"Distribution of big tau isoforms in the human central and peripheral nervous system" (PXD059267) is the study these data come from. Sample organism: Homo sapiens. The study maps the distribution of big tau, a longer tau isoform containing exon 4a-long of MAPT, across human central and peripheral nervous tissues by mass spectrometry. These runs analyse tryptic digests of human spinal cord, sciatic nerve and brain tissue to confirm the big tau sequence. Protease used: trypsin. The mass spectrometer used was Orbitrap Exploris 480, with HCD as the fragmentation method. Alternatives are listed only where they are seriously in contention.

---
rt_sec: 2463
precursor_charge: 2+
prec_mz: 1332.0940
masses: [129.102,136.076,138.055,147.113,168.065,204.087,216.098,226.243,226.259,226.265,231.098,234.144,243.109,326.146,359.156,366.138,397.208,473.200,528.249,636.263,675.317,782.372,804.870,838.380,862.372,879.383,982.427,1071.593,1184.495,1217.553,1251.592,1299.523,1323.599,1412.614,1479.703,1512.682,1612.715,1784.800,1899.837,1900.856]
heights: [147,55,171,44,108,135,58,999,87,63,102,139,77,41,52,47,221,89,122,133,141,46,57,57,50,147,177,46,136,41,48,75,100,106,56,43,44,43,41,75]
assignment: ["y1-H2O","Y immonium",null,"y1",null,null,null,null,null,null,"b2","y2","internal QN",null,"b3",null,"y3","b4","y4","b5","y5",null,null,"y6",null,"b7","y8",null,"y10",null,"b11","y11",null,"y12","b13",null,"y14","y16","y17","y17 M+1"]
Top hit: TEQNYKN[Deamidated]TATVLDSDGSYFMYSK
Certainty: very strong, 99%
Modifications: deamidation on N7
Precursor error: -0.4 ppm
Share of listed intensity explained: 53%
Bond coverage: 17 of 22
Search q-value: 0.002
Residues the ladder does not order: T1-E2, T8-A9, T10-V11, S14-D15, G16-S17